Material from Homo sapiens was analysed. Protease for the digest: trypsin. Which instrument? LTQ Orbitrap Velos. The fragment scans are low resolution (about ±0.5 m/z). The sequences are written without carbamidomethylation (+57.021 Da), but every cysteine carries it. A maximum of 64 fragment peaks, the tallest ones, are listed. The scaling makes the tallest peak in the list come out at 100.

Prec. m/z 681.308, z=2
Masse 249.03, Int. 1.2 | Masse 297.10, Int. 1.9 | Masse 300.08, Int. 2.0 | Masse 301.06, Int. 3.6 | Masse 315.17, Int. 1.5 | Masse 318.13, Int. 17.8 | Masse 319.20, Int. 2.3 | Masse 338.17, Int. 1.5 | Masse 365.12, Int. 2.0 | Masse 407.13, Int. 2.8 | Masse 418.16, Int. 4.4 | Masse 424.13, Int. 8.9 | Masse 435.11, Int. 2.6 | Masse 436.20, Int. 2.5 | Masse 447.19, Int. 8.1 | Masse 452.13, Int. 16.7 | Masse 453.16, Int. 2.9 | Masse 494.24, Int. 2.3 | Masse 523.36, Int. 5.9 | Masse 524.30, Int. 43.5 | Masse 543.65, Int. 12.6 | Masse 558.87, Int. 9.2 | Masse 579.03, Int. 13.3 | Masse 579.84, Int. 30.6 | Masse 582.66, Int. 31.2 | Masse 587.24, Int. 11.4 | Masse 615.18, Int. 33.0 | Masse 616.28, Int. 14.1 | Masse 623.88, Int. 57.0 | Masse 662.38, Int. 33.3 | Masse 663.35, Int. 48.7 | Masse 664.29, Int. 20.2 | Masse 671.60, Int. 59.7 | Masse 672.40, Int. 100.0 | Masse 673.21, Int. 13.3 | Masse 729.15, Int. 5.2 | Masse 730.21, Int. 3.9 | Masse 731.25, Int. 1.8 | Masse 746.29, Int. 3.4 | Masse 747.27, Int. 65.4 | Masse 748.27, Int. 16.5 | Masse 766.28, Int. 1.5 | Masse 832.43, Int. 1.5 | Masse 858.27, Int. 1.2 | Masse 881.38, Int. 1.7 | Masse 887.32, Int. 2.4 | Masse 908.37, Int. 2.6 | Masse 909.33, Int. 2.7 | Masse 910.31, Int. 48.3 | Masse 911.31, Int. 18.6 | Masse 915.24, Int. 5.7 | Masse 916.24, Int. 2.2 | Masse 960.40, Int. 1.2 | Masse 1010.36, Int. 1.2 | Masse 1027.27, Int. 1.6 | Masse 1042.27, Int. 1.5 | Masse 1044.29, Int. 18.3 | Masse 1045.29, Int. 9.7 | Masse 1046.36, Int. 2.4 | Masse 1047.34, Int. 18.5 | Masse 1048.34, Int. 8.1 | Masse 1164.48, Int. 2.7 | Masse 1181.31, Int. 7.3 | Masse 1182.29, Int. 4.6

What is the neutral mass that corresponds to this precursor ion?
Neutral mass: 1360.601 Da; formula: (m/z − 1.00728) × 2.

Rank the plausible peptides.
  DAQHYGGWEHR(+6.02), probability 99%

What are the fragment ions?
672.40 prec-H2O 2+ | 747.27 y6 | 623.88 y10 2+ | 910.31 y7 | 524.30 y8 2+ | 615.18 b5 | 911.31 y7 iso1 | 1047.34 y8 | 1044.29 b9 | 318.13 y2 | 452.13 b4 | 748.27 y6 iso1 | 616.28 b5 iso1 | 587.24 a5 | 1045.29 b9 iso1 | 424.13 a4 | 1048.34 y8 iso1 | 447.19 y3 | 1181.31 b10 | 915.24 b8 | 729.15 b7 | 1182.29 b10 iso1 | 301.06 y2-NH3 | 453.16 b4 iso1 | 1164.48 b10-NH3 | 435.11 b4-NH3 | 887.32 a8 | 916.24 b8 iso1 | 300.08 y2-H2O | 1027.27 b9-NH3